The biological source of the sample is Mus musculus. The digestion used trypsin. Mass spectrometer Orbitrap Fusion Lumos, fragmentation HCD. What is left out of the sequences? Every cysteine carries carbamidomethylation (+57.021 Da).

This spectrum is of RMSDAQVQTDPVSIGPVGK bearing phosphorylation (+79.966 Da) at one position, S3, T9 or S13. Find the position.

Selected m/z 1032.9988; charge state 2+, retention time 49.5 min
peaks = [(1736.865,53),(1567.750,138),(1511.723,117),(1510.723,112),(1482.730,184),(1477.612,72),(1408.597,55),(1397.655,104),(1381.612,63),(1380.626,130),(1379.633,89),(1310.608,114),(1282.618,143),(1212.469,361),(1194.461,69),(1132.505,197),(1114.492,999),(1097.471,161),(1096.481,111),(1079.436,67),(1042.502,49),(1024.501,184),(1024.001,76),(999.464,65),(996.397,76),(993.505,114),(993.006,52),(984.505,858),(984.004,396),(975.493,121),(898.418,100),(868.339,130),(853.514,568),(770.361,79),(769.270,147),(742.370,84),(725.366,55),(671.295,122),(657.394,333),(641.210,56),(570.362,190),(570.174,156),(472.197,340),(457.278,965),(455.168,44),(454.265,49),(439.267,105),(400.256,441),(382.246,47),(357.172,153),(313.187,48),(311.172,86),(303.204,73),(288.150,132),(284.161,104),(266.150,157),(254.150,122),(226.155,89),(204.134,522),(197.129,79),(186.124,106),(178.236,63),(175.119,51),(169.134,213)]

S3 is the modified position, so the peptide reads RMS(+79.97)DAQVQTDPVSIGPVGK. Ion evidence (b4 at 570.174, b6 at 769.270 and b7 at 868.339) fits S3, not T9. Ion(s) y7 at 657.394, y9 at 853.514 and b10 at 1212.469: match for S3, no match for S13.

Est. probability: 99%
Identified fragments: 169.134 int(PV-CO); 186.124 y2-H2O; 197.129 int(PV); 204.134 y2; 254.150 int(GPV); 266.150 int(PVS-H2O); 284.161 int(PVS); 288.150 b2; 303.204 y3; 311.172 int(GPVG); 357.172 b3-H3PO4; 382.246 y4-H2O; 400.256 y4; 454.265 int(PVSIG); 457.278 y5; 472.197 b4-H3PO4; 570.174 b4; 570.362 y6; 641.210 b5; 657.394 y7; 671.295 b6-H3PO4; 769.270 b6; 770.361 b7-H3PO4; 853.514 y9; 868.339 b7; 898.418 b8-H3PO4; 984.004 p-H3PO4^2; 984.505 p-H3PO4^2 M+1; 996.397 b8; 999.464 b9-H3PO4; 1079.436 b9-H2O; 1114.492 b10-H3PO4; 1194.461 b10-H2O; 1212.469 b10; 1310.608 b12-H3PO4; 1397.655 b13-H3PO4; 1408.597 b12; 1477.612 b13-H2O; 1510.723 b14-H3PO4; 1511.723 b14-H3PO4 M+1; 1567.750 b15-H3PO4